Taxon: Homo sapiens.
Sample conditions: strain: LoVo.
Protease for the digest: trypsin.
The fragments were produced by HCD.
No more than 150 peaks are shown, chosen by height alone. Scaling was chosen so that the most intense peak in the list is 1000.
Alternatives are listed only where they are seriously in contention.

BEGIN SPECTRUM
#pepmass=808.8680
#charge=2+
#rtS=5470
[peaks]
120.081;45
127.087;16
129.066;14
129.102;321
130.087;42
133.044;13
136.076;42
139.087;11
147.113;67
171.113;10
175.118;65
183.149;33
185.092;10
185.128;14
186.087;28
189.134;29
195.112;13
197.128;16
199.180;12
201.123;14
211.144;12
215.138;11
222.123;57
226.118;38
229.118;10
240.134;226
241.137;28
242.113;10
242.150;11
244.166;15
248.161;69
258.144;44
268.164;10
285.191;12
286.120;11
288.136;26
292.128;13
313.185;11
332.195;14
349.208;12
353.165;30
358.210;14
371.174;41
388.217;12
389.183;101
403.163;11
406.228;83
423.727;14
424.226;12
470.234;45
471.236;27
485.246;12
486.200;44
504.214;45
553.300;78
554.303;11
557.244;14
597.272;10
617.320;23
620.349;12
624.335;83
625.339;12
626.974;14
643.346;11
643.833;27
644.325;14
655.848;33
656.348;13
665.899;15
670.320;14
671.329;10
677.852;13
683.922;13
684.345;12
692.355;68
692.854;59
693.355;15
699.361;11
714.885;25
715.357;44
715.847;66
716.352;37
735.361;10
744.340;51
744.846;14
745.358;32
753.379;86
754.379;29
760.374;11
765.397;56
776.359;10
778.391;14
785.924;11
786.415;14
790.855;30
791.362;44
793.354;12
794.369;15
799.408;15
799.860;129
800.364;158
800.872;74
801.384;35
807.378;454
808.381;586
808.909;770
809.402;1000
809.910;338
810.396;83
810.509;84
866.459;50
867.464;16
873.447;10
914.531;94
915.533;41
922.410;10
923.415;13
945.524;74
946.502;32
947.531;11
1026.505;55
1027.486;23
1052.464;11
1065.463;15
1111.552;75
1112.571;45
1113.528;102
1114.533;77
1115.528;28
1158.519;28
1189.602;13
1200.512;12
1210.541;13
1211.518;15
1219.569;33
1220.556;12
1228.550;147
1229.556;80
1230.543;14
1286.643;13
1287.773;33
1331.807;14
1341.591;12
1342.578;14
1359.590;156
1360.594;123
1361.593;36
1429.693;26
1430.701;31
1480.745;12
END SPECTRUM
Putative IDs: {"EKMDSC[Carbamidomethyl]IEAFGTTK": 0.99}
Modifications: carbamidomethylation on C6; Molecular formula: C67H109N17O25S2; Protein's organism: Homo sapiens; Order not shown by the fragments: none
Peak identities: 120.081 is imm F; 129.102 is y1-H2O+; 130.087 is y1-NH3+; 133.044 is imm C(cam); 147.113 is y1+; 240.134 is b2-H2O+; 241.137 is b2-H2O+ isotope; 248.161 is y2+; 258.144 is b2+; 349.208 is y3+; 371.174 is b3-H2O+; 388.217 is y4-H2O+; 389.183 is b3+; 403.163 is C[Carbamidomethyl]IE internal; 406.228 is y4+; 486.200 is b4-H2O+; 504.214 is b4+; 553.300 is y5+; 554.303 is y5+ isotope; 624.335 is y6+; 625.339 is y6+ isotope; 735.361 is y7-H2O+; 744.340 is y13++; 744.846 is y13++ isotope; 753.379 is y7+; 754.379 is y7+ isotope; 799.860 is p-H2O++; 800.364 is p-NH3++; 800.872 is p-NH3++ isotope; 866.459 is y8+; 867.464 is y8+ isotope; 1026.505 is y9+; 1113.528 is y10+; 1114.533 is y10+ isotope; 1115.528 is y10+ 2nd isotope; 1210.541 is y11-H2O+; 1211.518 is b10+; 1228.550 is y11+; 1229.556 is y11+ isotope; 1341.591 is y12-H2O+; 1342.578 is y12-NH3+; 1359.590 is y12+; 1360.594 is y12+ isotope; 1361.593 is y12+ 2nd isotope